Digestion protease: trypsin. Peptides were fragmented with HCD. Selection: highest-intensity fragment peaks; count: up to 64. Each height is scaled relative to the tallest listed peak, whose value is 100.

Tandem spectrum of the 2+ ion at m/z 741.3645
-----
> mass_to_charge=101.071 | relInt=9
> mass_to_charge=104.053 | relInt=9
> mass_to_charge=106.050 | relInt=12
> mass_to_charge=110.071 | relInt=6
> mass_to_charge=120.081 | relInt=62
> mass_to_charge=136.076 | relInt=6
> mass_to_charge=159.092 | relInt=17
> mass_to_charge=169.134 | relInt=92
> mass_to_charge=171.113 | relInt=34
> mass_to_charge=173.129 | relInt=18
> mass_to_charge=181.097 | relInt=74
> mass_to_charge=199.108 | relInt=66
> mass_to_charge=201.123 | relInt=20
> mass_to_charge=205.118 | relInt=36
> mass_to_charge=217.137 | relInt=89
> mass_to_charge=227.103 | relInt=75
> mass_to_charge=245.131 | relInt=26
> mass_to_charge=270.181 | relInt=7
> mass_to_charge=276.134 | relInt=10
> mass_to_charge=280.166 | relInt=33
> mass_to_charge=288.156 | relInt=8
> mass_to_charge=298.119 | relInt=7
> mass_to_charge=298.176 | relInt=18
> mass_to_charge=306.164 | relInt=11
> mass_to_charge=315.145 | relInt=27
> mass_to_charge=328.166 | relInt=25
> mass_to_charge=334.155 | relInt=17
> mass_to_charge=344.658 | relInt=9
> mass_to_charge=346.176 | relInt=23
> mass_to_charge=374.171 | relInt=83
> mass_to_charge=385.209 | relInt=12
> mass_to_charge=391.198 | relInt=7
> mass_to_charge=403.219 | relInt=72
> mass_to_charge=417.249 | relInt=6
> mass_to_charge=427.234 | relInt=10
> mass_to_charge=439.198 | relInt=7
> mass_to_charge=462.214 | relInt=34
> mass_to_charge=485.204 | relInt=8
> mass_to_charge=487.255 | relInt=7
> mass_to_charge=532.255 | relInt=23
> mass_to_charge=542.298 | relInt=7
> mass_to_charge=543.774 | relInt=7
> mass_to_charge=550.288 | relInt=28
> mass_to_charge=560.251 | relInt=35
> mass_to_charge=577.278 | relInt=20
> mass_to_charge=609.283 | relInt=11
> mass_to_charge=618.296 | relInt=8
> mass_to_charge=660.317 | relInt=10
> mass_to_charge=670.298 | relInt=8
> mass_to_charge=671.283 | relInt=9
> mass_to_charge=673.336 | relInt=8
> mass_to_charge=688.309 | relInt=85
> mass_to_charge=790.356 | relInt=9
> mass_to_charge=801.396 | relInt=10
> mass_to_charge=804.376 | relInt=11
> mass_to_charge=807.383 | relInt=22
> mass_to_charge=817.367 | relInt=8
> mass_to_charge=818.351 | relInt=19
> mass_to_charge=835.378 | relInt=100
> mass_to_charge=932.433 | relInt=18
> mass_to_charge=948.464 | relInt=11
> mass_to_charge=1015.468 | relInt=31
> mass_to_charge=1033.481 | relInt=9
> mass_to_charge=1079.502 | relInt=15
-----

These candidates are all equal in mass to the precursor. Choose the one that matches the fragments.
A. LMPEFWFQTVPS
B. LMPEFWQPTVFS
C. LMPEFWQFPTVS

The answer is LMPEFWQFPTVS, option C. A count of matched b and y ions gives 6 for A, 6 for B and 10 for C.

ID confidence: near certain
Fragment assignments:
* 106.05 = y1 +S
* 205.12 = y2 +V
* 306.16 = y3 +T
* 403.22 = y4 +P
* 550.29 = y5 +F
* 245.13 = b2 +LM
* 618.30 = b5 +PEF
* 804.38 = b6 +W
* 932.43 = b7 +Q
* 1079.50 = b8 +F
* 288.16 = y3-H2O
* 385.21 = y4-H2O
* 217.14 = a2
* 280.17 = int(PTV-H2O)
* 298.18 = int(PTV)
* 328.17 = int(FPT-H2O)
* 346.18 = int(FPT)
* 374.17 = int(PEF)
* 462.21 = int(FWQ)
* 560.25 = int(PEFW)
* 609.28 = int(FWQF)
* 688.31 = int(PEFWQ)
* 835.38 = int(PEFWQF)
* 101.07 = immonium Q
* 104.05 = immonium M
* 120.08 = immonium F
* 159.09 = immonium W